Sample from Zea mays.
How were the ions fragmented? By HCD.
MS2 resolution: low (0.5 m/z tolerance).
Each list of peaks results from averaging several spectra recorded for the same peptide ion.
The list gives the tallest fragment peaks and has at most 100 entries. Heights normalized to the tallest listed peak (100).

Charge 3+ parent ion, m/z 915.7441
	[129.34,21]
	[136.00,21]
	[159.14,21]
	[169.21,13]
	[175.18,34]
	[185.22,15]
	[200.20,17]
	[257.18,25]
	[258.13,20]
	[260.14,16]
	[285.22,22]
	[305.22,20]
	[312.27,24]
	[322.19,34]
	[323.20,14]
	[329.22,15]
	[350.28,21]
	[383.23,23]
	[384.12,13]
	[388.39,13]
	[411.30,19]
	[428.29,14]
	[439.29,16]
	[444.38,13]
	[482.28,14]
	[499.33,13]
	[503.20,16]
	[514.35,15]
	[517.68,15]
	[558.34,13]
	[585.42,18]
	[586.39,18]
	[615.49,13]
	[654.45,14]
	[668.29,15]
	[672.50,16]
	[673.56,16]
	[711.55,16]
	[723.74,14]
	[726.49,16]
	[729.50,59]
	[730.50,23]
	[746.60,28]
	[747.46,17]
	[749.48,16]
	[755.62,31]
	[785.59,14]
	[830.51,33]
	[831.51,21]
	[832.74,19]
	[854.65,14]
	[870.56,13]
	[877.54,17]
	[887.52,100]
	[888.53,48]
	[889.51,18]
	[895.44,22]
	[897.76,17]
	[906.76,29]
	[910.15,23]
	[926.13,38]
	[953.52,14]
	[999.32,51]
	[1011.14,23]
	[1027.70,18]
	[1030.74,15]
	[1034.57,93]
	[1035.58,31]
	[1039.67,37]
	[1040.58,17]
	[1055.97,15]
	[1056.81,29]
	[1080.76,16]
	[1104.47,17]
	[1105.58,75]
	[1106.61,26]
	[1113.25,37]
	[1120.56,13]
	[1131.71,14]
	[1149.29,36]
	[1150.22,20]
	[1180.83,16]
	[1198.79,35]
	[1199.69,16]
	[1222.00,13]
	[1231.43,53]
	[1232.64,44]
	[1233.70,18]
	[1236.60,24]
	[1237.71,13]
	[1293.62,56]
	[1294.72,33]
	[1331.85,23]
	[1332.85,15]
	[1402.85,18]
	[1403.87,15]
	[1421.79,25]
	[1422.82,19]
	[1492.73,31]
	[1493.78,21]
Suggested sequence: DGGGSM[Oxidation]FGGIGSTIAQGMAFGTGSAMAHR
P(correct): 0.99
Modified residues: oxidation on M6
Elemental formula: C113H177N35O39S3
Matched intensity: 48%
Fragment assignments:
y9 887.52
y10 1034.57
y11 1105.58
y7 729.50
y13 1293.62
y9 isotope 888.53
y19++ 926.13
y23++ 1113.25
y22++ 1039.67
y1 175.18
y13 isotope 1294.72
y8 830.51
b17++ 755.62
y15 1492.73
y10 isotope 1035.58
y11 isotope 1106.61
y14 1421.79
y2 312.27
y12 1236.60
prec-H2O+++ 910.15
y21++ 1011.14
y3 383.23
y7 isotope 730.50
b10 895.44
y15 isotope 1493.78
y8 isotope 831.51
y14 isotope 1422.82
y5 585.42
y18++ 897.76
y6 672.50
y14++ 711.55
b6-H2O 503.20
y4 514.35
b7 668.29
y12 isotope 1237.71
y9++ 444.38